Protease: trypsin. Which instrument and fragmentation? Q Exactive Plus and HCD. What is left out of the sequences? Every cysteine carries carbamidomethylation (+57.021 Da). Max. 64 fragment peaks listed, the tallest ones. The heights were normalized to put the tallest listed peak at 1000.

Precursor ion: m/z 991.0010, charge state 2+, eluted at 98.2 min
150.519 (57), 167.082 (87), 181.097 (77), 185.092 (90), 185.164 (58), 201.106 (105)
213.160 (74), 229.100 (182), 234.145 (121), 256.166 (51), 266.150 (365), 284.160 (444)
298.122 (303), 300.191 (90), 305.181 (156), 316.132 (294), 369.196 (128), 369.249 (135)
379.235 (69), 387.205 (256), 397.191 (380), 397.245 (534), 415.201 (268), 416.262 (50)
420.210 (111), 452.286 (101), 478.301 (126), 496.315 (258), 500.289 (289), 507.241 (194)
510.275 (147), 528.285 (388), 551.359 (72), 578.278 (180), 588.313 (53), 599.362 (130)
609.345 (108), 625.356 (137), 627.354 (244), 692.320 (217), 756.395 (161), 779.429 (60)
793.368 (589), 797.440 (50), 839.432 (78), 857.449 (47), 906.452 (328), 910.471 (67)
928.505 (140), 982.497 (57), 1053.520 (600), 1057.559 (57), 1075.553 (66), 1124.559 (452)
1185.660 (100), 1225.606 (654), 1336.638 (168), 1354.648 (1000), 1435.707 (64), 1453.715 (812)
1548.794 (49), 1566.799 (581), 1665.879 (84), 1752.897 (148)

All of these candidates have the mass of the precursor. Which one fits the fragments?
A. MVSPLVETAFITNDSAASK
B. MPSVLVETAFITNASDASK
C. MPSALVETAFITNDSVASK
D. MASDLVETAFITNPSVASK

The peptide is MPSVLVETAFITNASDASK (B). Matched fragment ions of the b and y series: 18 for A, 24 for B, 6 for C and 2 for D.

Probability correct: 99%
Peak annotations: internal PS-H2O 167.082, internal PS 185.092, internal VL-CO 185.164, a2 201.106, internal VL 213.160, b2 229.100, y2 234.145, internal PSV-H2O 266.150, internal PSV 284.160, b3-H2O 298.122, internal SVL 300.191, y3 305.181, b3 316.132, a4 387.205, b4-H2O 397.191, internal PSVL 397.245, b4 415.201, y4 420.210, internal PSVLV 496.315, a5 500.289, y5 507.241, b5-H2O 510.275, b5 528.285, y6 578.278, a6 599.362, b6-H2O 609.345, internal PSVLVE 625.356, b6 627.354, y7 692.320, b7 756.395, y8 793.368, b8-H2O 839.432, b8 857.449, y9 906.452, b9-H2O 910.471, y10 1053.520, b10 1075.553, y11 1124.559, y12 1225.606, y13-H2O 1336.638, y13 1354.648, y14-H2O 1435.707, y14 1453.715, y15-H2O 1548.794, y15 1566.799, y16 1665.879, y17 1752.897